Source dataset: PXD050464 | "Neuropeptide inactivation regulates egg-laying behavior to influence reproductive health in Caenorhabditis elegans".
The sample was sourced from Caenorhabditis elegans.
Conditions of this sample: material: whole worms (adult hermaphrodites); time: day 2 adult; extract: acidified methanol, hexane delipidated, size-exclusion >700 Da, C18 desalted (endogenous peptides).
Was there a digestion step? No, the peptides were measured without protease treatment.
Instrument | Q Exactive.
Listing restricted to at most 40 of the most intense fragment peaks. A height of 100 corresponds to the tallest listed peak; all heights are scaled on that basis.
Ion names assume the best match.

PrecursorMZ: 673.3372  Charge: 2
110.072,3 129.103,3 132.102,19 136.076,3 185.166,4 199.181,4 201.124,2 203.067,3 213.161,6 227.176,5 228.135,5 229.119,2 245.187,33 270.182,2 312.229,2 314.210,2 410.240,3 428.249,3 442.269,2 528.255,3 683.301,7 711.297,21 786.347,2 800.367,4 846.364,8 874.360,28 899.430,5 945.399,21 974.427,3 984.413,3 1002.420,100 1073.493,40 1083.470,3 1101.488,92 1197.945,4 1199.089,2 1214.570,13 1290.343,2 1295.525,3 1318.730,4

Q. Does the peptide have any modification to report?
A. No, none.

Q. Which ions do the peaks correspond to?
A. 132.102: y1; 245.187: y2; 203.067: b2; 711.297: b6; 874.360: b7; 945.399: b8; 1002.420: b9; 1101.488: b10; 1214.570: b11; 227.176: y2-H2O; 984.413: b9-H2O; 1083.470: b10-H2O; 683.301: a6; 846.364: a7; 974.427: a9; 1073.493: a10; 185.166: int(VL-CO); 201.124: int(DL-CO); 213.161: int(VL); 228.135: int(AGV); 229.119: int(DL); 270.182: int(GVL); 110.072: immonium H; 136.076: immonium Y

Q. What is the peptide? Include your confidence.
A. SDLEEHYAGVLL
Conf.: 99%
Other contenders: none found

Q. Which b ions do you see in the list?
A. b2, b6, b7, b8, b9, b10 and b11.

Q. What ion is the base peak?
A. The peak at m/z 1002.420 comes from b9, that is, the first 9 residues (SDLEEHYAG), charge 1+.

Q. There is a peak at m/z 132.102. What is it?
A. m/z 132.102 = y1; the last residue (L), charge 1+.